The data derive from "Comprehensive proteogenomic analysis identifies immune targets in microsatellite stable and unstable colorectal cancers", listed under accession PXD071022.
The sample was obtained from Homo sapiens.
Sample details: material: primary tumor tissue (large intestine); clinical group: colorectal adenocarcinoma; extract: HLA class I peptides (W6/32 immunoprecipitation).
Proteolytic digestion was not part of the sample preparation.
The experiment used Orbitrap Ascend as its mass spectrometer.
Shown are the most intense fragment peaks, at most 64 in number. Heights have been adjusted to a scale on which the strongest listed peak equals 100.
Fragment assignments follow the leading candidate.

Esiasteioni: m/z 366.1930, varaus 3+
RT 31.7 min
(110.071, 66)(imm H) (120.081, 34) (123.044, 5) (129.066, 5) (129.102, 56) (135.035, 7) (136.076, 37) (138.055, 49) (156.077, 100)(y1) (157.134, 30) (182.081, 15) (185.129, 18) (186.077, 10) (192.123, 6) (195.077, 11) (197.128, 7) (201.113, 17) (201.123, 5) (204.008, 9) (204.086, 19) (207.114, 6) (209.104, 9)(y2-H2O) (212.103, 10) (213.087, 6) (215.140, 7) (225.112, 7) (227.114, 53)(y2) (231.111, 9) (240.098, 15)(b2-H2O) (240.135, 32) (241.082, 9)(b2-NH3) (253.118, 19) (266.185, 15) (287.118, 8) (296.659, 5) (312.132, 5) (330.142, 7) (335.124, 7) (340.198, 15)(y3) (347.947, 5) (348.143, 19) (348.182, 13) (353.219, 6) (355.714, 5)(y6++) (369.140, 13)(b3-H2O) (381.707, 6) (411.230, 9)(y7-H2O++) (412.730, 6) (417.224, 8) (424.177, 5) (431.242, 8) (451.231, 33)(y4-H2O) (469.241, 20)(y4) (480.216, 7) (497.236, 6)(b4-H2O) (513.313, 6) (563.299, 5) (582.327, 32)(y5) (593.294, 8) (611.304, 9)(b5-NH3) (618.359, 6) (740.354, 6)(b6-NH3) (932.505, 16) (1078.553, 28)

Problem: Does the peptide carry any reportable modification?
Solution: No, there is none to report.

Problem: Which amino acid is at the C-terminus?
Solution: H (histidine).

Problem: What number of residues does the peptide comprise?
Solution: 9 residues in total.

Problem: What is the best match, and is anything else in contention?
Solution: QEEKIEIAH, probability 99%

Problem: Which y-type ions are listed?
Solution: y1, y2, y3, y4, y5 and y6.

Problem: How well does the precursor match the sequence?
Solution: The calculated m/z comes out at 366.1926, for an error of +1.0 ppm.

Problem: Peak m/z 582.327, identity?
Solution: m/z 582.327 is identified as y5, representing the last 5 residues (IEIAH), charge 1+.